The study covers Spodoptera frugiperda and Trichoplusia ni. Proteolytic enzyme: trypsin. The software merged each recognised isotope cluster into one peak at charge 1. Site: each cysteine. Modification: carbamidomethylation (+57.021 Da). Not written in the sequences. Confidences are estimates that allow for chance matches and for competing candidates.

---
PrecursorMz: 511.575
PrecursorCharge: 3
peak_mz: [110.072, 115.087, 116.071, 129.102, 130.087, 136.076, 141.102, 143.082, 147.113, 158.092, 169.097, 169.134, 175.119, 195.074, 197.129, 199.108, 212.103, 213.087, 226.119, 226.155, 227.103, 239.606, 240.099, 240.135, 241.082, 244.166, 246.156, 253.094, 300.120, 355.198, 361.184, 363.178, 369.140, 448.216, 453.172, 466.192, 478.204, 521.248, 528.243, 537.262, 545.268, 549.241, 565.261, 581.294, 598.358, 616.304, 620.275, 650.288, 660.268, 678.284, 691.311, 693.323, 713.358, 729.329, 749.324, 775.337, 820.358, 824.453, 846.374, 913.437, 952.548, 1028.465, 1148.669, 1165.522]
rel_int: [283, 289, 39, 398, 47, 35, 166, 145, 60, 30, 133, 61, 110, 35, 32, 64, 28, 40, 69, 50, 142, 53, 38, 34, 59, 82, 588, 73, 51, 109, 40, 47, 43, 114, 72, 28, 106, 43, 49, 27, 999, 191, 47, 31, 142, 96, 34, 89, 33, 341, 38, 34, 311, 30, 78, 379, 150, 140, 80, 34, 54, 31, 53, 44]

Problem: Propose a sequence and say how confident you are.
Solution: AAPQHDAEPAPSDAR (99%)

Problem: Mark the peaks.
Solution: immonium H = 110.072, a2 = 115.087, internal AP-CO = 141.102, b2 = 143.082, y1-NH3 = 158.092, internal AP = 169.097, y1 = 175.119, internal EP-CO = 199.108, internal PQ = 226.119, internal EP = 227.103, b3 = 240.135, y2 = 246.156, internal HD = 253.094, internal PSD = 300.120, y3 = 361.184, internal PQH = 363.178, y4 = 448.216, internal HDAE = 453.172, internal PQHD = 478.204, y5-NH3 = 528.243, y5 = 545.268, internal PQHDA = 549.241, y6 = 616.304, b6 = 620.275, internal PQHDAE = 678.284, b7 = 691.311, y7 = 713.358, b8 = 820.358, y9 = 913.437, y10 = 1028.465, y11 = 1165.522

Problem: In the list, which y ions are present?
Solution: y1, y2, y3, y4, y5, y6, y7, y9, y10 and y11.

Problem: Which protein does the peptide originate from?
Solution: LOW QUALITY PROTEIN: histone-lysine N-methyltransferase 2C (LOC118268575, A0A9R0EAN7, Spodoptera frugiperda), residues 2815 to 2829; the same sequence is also encoded elsewhere (other genes: 1).

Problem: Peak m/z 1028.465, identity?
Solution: m/z 1028.465 is y10: the last 10 residues (DAEPAPSDAR), charge 1+.